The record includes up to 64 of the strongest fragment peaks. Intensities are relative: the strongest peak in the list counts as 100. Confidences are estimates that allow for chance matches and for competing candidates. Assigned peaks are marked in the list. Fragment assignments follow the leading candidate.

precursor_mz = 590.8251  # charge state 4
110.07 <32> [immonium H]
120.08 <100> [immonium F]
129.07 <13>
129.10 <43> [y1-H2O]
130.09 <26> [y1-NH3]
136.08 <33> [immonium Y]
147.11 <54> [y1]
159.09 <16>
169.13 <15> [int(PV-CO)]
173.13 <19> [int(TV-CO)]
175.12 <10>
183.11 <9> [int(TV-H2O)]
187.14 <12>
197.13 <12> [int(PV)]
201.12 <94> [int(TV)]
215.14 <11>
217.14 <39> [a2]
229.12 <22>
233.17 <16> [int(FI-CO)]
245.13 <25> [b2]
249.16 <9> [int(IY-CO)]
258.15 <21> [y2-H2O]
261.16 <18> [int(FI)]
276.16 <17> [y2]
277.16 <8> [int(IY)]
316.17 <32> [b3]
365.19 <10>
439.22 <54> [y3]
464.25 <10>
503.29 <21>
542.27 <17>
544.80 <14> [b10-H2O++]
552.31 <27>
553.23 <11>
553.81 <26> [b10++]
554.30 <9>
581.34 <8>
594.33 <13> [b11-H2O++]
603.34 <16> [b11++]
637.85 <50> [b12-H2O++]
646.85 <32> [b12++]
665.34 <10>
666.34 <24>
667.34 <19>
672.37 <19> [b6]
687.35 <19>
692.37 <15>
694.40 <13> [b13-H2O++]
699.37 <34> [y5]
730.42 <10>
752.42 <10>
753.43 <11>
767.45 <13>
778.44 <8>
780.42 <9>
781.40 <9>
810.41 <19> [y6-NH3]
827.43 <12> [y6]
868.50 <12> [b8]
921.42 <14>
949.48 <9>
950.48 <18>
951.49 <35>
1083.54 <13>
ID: MLALKDPVHTVSLQQFIYEK [99%]
Mods: none
Precursor error: +4.4 ppm
Bond coverage: 12 of 19
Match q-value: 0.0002
Source protein: Importin-11 (Ipo11, Q8K2V6)
Residues: 921-940
Order not fixed by the main ion series: M1-L2, L4-D6, P7-V8, H9-T10, L13-Q14, F16-I17

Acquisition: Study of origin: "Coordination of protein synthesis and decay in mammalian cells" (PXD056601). The analysed material came from Mus musculus. Protein digestion was performed with trypsin. Instrument = Orbitrap Exploris 480; fragmentation = HCD.